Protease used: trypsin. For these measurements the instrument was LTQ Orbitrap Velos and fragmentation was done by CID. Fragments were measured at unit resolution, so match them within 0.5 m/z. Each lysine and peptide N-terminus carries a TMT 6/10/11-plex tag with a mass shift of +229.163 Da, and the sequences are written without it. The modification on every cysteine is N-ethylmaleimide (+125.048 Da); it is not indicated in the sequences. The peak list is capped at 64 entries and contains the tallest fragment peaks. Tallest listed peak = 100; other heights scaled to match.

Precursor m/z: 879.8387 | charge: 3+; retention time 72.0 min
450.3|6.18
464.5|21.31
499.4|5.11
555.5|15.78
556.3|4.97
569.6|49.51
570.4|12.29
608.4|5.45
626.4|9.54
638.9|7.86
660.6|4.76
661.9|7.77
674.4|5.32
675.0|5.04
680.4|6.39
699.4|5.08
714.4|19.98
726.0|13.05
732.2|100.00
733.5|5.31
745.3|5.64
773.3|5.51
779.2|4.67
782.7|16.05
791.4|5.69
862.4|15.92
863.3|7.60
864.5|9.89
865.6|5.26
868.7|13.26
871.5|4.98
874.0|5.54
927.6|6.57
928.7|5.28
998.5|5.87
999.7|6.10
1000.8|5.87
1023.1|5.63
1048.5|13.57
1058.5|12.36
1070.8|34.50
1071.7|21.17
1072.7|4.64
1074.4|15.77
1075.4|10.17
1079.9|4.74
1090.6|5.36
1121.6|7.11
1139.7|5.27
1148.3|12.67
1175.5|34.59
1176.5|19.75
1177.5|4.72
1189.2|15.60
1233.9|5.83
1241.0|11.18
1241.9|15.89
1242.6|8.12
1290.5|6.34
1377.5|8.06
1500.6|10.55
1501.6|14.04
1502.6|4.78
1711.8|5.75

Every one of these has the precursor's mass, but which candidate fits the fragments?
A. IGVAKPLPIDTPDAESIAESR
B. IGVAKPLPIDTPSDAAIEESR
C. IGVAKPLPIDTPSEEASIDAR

Choice A, IGVAKPLPIDTPDAESIAESR.

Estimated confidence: near certain
Peak labels:
732.2 b10^2+
569.6 b7^2+
1175.5 y11
464.5 b5^2+
1176.5 y11 isotope
782.7 b11^2+
862.4 y8
1074.4 y10
1148.3 y20^2+
1500.6 y14
1075.4 y10 isotope
863.3 y8 isotope
927.6 b5
1290.5 y12
791.4 y7
1023.1 b16-H2O^2+
773.3 y7-H2O
674.4 b9^2+
499.4 b3